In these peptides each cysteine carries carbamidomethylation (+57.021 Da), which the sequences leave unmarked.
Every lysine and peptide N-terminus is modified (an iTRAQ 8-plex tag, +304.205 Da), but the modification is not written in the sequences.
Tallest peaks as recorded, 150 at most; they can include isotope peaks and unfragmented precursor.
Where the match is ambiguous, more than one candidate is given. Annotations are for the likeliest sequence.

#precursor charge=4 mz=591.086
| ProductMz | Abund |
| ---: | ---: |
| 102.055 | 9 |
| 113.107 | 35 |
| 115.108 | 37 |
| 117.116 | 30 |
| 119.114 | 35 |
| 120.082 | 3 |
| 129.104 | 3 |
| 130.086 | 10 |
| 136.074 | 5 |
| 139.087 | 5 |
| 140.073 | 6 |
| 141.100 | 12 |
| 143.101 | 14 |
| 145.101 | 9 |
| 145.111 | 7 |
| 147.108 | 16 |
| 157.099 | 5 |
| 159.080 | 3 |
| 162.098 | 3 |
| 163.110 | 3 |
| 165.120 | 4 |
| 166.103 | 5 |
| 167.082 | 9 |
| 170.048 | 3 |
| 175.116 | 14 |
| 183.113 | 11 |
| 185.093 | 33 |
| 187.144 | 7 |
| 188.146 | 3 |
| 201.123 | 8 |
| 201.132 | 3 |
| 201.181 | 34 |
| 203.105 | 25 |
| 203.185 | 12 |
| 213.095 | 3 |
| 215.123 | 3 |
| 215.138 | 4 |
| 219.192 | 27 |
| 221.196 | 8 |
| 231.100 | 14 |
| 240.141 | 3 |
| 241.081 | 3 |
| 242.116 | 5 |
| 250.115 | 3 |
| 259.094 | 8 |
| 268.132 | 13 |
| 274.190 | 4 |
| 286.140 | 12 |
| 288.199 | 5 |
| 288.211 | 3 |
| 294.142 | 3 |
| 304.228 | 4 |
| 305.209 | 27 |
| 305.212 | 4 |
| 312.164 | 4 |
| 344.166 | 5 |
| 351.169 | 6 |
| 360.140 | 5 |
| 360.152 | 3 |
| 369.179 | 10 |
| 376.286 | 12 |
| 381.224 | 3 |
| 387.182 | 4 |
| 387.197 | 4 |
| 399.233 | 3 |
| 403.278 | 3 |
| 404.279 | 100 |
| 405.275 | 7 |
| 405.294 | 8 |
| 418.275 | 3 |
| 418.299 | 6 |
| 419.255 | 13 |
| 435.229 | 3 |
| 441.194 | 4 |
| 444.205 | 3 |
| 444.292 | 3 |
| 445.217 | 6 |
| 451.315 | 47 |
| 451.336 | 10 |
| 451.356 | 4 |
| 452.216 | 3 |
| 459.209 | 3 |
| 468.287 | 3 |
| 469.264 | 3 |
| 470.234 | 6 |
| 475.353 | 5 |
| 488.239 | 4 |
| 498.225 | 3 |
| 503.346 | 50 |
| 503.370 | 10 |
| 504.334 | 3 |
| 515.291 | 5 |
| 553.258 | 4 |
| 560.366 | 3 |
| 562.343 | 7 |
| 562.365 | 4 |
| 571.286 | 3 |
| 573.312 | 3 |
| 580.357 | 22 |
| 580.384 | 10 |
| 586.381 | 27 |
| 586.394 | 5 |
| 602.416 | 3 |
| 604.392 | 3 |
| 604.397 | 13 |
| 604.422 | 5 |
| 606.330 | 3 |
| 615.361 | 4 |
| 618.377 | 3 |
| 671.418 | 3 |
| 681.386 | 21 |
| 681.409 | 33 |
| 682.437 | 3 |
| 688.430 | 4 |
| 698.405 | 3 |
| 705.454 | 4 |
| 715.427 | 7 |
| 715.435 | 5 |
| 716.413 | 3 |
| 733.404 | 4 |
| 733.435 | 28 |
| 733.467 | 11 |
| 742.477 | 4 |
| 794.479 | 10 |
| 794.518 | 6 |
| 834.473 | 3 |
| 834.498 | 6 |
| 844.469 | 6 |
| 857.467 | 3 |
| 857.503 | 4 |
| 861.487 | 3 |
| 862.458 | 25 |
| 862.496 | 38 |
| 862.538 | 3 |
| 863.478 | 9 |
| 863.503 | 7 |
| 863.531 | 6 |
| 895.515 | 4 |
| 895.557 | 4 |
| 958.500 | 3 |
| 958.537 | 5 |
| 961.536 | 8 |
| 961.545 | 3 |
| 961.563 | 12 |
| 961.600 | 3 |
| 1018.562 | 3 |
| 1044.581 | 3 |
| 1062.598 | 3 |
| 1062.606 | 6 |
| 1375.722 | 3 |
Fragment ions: 102.055 (imm. E), 113.107 (reporter), 115.108 (reporter), 117.116 (reporter), 119.114 (reporter), 305.212 (tag ion), 360.140 (internal TEE), 376.286 (a1), 404.279 (b1), 451.315 (y1), 459.209 (internal VTEE), 475.353 (a2), 503.346 (b2), 562.343 (y2-H2O), 580.357 (y2), 586.381 (b3-H2O), 604.397 (b3), 681.409 (y3), 715.427 (b4-H2O), 733.435 (b4), 794.479 (y4), 844.469 (b5-H2O), 862.496 (b5), 863.503 (b5 iso1), 895.557 (y5), 961.563 (b6), 1044.581 (b7-H2O), 1062.598 (b7)
Plausible peptides:
* VVTEEVTTTTTTITEK: 99%
Modified residues: only the fixed ones
Taxon: Felis catus
Observed mass: 2360.315 Da

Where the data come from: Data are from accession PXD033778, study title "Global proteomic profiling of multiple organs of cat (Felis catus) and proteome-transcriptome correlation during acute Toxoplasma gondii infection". Source organism: Felis catus. Sample conditions: time: 7 days post-infection. Proteolysis: trypsin. Instrument of acquisition: TripleTOF 5600.